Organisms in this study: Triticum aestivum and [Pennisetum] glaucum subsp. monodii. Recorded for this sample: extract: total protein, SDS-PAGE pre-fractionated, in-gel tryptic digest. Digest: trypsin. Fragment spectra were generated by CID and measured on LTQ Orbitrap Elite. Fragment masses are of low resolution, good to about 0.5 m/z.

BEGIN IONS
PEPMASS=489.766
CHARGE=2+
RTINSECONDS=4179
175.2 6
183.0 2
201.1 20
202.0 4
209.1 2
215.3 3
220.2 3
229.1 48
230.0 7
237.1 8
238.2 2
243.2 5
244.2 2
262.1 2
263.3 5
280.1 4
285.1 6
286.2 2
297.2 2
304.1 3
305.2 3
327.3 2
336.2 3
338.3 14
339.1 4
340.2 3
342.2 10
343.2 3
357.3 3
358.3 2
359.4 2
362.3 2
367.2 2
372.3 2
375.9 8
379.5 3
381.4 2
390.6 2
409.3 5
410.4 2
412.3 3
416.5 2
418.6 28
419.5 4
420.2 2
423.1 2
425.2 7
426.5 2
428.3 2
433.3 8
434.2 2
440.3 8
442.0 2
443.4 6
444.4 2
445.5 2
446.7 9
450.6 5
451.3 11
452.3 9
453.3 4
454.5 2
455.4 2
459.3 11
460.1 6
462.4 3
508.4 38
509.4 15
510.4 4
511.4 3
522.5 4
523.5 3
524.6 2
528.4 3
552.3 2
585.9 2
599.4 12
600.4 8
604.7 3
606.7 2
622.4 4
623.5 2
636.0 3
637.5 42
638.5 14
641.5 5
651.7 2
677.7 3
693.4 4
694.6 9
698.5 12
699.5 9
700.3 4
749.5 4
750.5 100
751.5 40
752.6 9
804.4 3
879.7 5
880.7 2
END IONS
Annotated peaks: y(1)+ at 175.2, y(2)+ at 338.3, y(3)+ at 451.3, y(5)+ at 637.5, y(6)+ at 750.5, y(6)++ at 375.9, b(2)+ at 229.1, b(3)+ at 342.2, b(5)+ at 528.4, b(6)+ at 641.5, b(7)+ at 804.4, y(3)-H2O+ at 433.3, a(2)+ at 201.1, y(3)-H2O+ 13C at 434.2, y(5)+ 13C at 638.5, y(6)+ 13C at 751.5
Peptide: DLLDALYR
Confidence: 99%
Monoisotopic mass: 977.5182 Da; Share of listed intensity explained: 46%; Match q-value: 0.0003; Source protein: DUF6598 domain-containing protein (LOC123047562, A0A3B6U3T4); Protein positions: 17-24; Neutral mass: 977.517 Da; Residues the ladder does not order: D1-L2, D4-A5